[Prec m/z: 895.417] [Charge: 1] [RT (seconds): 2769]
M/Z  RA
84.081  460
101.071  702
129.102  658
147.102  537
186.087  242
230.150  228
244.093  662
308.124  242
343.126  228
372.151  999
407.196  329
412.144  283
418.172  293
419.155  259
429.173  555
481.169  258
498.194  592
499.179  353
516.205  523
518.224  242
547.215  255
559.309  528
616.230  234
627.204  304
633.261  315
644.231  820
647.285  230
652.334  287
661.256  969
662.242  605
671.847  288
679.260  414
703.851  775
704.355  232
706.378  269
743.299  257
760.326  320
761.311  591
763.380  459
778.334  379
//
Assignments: 101.071 -> immonium Q, 186.087 -> int QG, 244.093 -> b2, 308.124 -> int GSY, 372.151 -> b3, 412.144 -> b4-NH3, 429.173 -> b4, 498.194 -> b5-H2O, 499.179 -> b5-NH3, 516.205 -> b5, 652.334 -> y6, 661.256 -> b6-H2O, 662.242 -> b6-NH3, 760.326 -> b7-H2O, 761.311 -> b7-NH3, 778.334 -> b7
Potential peptides:
- NEQGSYVV	near certain
Elemental formula: C38H58N10O15
Theoretical neutral mass: 894.4083 Da
Intensity explained: 48%
Bonds covered: 5 of 7
From protein: DNA damage-binding protein 1 (DDB1, Q16531)
Position in protein: 341-348

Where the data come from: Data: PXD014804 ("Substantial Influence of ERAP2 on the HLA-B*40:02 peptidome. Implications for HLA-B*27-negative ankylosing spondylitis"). Origin (species): Homo sapiens. A protease was not used on the sample before the peptides were measured. Instrument: Q Exactive, HCD.